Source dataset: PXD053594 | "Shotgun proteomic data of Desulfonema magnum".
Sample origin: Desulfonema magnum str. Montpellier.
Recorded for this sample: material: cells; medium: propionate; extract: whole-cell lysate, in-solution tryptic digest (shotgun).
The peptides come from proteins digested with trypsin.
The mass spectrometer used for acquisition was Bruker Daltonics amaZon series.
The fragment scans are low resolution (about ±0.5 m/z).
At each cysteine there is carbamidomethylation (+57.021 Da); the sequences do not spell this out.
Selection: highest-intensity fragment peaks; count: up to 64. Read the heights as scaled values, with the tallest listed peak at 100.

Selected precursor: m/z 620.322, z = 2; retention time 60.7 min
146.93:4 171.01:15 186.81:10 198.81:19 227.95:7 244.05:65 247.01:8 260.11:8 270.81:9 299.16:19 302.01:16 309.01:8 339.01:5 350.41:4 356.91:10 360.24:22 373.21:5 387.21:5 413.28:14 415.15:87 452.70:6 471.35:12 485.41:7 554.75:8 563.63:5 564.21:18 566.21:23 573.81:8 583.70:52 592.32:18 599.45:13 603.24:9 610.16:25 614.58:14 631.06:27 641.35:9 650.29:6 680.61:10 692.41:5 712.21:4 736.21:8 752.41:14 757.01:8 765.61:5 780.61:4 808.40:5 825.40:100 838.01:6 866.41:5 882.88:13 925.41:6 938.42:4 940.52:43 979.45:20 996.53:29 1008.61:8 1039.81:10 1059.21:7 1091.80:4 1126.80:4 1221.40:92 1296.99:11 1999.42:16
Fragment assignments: 146.93 y1, 244.05 y2, 471.35 y4, 599.45 y5, 825.40 y7, 413.28 y7++, 940.52 y8, 564.21 y10++, 171.01 b2, 415.15 b4, 641.35 b6, 996.53 b9, 808.40 y7-NH3, 554.75 y10-H2O++, 752.41 b7-NH3, 866.41 b8-NH3, 979.45 b9-NH3, 387.21 a4
Rank 1: LGEDPEQNIPK (very high, 99%)
Elemental formula: C53H86N14O20
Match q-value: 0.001
Protein: Pyruvate carboxyltransferase family protein (dnm_037070, A0A975GP93)
Organism: Desulfonema magnum
Residues whose order the peaks leave open: P5-E6, N8-I9